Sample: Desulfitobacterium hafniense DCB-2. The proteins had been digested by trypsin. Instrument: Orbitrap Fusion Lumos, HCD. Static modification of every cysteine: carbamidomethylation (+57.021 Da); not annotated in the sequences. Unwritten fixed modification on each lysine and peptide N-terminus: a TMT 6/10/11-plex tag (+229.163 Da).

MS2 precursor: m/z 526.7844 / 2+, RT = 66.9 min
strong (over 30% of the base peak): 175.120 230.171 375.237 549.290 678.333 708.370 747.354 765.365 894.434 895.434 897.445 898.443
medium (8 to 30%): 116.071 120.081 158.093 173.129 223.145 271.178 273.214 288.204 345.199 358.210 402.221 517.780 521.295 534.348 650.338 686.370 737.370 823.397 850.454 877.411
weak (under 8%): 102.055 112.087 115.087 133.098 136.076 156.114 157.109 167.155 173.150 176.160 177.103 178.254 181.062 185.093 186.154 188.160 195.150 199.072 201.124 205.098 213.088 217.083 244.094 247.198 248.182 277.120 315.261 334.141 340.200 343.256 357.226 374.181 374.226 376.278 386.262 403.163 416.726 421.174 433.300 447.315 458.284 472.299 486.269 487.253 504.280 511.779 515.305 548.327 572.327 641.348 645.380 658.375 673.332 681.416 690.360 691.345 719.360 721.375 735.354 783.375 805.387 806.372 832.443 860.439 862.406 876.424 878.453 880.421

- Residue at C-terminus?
  R, that is, arginine.

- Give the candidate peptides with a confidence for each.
  DGFESIR (0.99)

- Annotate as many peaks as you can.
  708.37 -> y6 | 175.12 -> y1 | 678.33 -> b4 | 765.37 -> b5 | 549.29 -> b3 | 375.24 -> y3 | 747.35 -> b5-H2O | 230.17 -> tag ion | 737.37 -> a5 | 650.34 -> a4 | 345.20 -> b1 | 521.30 -> a3 | 158.09 -> y1-NH3 | 402.22 -> b2 | 120.08 -> immonium F | 173.13 -> SI-CO internal | 271.18 -> y2-NH3 | 850.45 -> a6 | 288.20 -> y2 | 517.78 -> precursor-H2O(2+) | 358.21 -> y3-NH3 | 177.10 -> GF-CO internal | 201.12 -> SI internal | 102.06 -> immonium E | 112.09 -> immonium R-NH3 | 504.28 -> y4 | 205.10 -> GF internal | 878.45 -> b6 | 199.07 -> ES-H2O internal | 334.14 -> GFE internal | 690.36 -> y6-H2O | 157.11 -> y1-H2O | 860.44 -> b6-H2O | 691.35 -> y6-NH3 | 421.17 -> GFES internal | 374.23 -> a2 | 487.25 -> y4-NH3 | 357.23 -> y3-H2O | 217.08 -> ES internal | 277.12 -> FE internal | 486.27 -> y4-H2O

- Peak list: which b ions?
  b1, b2, b3, b4, b5 and b6.

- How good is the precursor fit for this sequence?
  The m/z calculates to 526.7823, so the error is +3.9 ppm.